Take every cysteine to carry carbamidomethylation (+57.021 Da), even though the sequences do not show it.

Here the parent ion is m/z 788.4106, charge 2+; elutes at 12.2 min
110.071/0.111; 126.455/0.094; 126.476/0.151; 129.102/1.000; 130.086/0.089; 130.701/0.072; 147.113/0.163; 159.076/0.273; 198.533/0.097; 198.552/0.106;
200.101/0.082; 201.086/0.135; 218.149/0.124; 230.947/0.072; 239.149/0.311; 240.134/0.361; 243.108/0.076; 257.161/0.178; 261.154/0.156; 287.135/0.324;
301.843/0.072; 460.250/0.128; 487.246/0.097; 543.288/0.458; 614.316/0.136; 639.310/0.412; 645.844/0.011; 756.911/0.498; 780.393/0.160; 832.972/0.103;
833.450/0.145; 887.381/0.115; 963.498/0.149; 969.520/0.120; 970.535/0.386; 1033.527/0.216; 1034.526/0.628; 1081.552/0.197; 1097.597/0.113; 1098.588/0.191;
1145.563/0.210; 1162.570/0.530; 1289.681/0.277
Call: SAQKQAEIM(+15.99)LNQAK [0.99]
Mods: oxidation on M9
Chemical formula: C65H114N20O23S
Monoisotopic mass: 1574.8086 Da
Precursor mass error: -1.3 ppm
Intensity explained: 37%
Bonds covered: 8 of 13
Measured neutral mass: 1574.807 Da
Ion assignments:
129.10 → y1-18
130.09 → y1-17
147.11 → y1
159.08 → b2
218.15 → y2
287.14 → b3
460.25 → y4
543.29 → b5
614.32 → b6
833.45 → y7
1033.53 → y9
1097.60 → y10-64
1289.68 → y11

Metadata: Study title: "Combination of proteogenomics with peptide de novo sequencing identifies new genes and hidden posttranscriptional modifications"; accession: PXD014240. Taxonomy: Sordaria macrospora. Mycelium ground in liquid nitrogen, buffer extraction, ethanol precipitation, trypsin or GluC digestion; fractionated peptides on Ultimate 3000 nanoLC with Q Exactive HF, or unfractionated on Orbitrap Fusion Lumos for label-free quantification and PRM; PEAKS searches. Recorded for this sample: strain: R19027 (wild type); genotype: wild type; genome: PRJNA391581; material: mycelium; time: 7 days; medium: BMM liquid medium; method: trypsin digestion, pH 8. Proteins were proteolysed with trypsin.